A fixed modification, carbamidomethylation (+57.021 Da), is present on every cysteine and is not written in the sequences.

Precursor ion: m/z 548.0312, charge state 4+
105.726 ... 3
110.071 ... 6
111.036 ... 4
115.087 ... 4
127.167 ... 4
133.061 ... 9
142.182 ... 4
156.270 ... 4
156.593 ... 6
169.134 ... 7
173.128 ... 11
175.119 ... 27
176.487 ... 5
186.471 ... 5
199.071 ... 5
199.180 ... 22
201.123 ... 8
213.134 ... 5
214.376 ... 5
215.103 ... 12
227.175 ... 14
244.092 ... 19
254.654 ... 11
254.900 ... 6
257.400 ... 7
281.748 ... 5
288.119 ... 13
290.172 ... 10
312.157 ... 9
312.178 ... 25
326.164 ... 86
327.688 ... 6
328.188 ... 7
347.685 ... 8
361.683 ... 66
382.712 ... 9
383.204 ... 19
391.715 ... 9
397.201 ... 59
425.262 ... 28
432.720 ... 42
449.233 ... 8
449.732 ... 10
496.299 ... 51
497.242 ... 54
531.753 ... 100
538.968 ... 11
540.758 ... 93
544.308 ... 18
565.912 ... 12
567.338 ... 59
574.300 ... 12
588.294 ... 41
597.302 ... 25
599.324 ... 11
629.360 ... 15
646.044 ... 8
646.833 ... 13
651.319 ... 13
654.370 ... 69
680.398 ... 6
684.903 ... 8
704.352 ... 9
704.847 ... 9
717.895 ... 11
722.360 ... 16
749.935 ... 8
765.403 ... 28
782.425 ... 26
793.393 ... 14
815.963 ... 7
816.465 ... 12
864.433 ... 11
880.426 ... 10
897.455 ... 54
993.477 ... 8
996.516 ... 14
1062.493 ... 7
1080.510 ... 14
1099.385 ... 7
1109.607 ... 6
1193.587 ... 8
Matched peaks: 175.12 y1+, 312.18 y2+, 156.59 y2++, 425.26 y3+, 213.13 y3++, 496.30 y4+, 567.34 y5+, 654.37 y6+, 327.69 y6++, 782.43 y7+, 391.72 y7++, 897.46 y8+, 449.23 y8++, 996.52 y9+, 1109.61 y10+, 651.32 b5+, 326.16 b5++, 722.36 b6+, 361.68 b6++, 793.39 b7+, 397.20 b7++, 864.43 b8+, 432.72 b8++, 993.48 b9+, 497.24 b9++, 1080.51 b10+, 540.76 b10++, 1193.59 b11+, 597.30 b11++, 646.83 b12++, 704.35 b13++, 765.40 y7-NH3+, 382.71 y7-H2O++, 383.20 y7-NH3++, 880.43 y8-NH3+, 1062.49 b10-H2O+, 531.75 b10-H2O++, 588.29 b11-H2O++, 173.13 int. SL-CO, 201.12 int. SL, 215.10 int. VD, 244.09 int. DQ, 288.12 int. AES, 328.19 int. LVD, 110.07 imm H
Proposed sequence: LREHDAAAESLVDQSAALHR 0.99
Monoisotopic mass: 2188.0985 Da; Error: -1.3 ppm; Intensity explained: 79%; Cleavages seen: 15 of 19; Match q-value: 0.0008; Measured neutral mass: 2188.096 Da

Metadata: The biological source of the sample is Homo sapiens. Sample details: run type: fraction series; material: purified dynactin complex from brain; treatment: BS3 crosslinking; dose: 1.5 mM BS3; time: 2 hours crosslinking at 4 °C; extract: strong cation exchange crosslink enrichment; fraction: SCX fractions 24-27. enzyme=trypsin. These spectra were measured on Orbitrap Fusion Lumos.